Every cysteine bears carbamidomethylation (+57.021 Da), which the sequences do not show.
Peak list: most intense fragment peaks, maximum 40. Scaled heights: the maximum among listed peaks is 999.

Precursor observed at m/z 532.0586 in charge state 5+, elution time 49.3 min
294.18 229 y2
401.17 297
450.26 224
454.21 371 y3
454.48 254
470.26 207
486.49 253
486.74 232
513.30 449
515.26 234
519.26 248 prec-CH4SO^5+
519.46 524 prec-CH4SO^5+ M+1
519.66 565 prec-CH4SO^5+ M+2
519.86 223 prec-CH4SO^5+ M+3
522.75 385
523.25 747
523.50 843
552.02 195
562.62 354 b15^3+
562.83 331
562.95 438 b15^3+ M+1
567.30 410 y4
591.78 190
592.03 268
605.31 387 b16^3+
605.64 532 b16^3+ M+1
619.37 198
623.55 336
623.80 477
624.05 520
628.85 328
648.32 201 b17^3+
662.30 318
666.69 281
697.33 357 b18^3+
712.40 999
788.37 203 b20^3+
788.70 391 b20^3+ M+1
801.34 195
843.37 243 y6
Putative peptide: KRSPPSWCKTTGAEVQEM(ox)ICKF (0.90)
Mods: oxidation on M18
Chemical formula: C114H182N32O35S3
Calculated monoisotopic mass: 2655.2607 Da
Share of listed intensity explained: 39%
Backbone bonds with an ion: 6 of 21
Organism: Chlamydomonas reinhardtii

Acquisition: Organism(s): Chlamydomonas reinhardtii. Native lysate fractionated on BioSep SEC-s-4000; fractions crosslinked with 0.5 mM DSSO for 1 h, ultrafiltered, reduced/alkylated, digested with trypsin or chymotrypsin, C18 desalted; Orbitrap Fusion Lumos, 135 min data-dependent MS2 (CID) and MS3 (HCD) crosslink method. Experimental condition: run type: fraction series; strain: UTEX 90; material: whole-cell native extract; treatment: DSSO crosslinking (0.5 mM, 1 hour); extract: size exclusion chromatography fraction of native extract; fraction: SEC fraction 6. Proteins were proteolysed with chymotrypsin. Instrument used: Orbitrap Fusion Lumos. Fragmentation used: CID.